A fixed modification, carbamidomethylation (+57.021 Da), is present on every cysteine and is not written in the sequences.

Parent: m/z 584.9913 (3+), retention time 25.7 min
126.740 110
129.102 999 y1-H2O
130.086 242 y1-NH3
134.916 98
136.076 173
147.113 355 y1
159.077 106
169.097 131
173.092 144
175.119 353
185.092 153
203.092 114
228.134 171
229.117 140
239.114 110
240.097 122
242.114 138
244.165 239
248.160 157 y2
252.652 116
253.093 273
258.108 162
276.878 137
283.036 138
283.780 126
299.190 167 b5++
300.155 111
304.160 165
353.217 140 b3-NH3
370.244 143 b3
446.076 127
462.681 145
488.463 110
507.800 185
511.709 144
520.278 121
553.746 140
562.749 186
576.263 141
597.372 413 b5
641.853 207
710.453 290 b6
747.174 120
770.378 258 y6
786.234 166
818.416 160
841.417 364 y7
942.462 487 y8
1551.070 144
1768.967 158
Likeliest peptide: KLQVQLTTAEQQHTK - confident
Mods: none
Chemical formula: C75H129N23O25
Monoisotopic mass: 1751.9530 Da
Intensity explained: 41%
Bond coverage: 8 of 14
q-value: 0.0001
From protein: Early endosome antigen 1 (EEA1, A0A671X967)
Residues: 917-931
Measured neutral mass: 1751.952 Da
Residues whose order the peaks leave open: K1-Q3, V4-Q5, E10-H13

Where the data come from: The sample under study is from Sparus aurata. Sample conditions: material: liver; trial: overcrowding; time: 54 days. The peptides result from digestion with trypsin. Recorded on Q Exactive.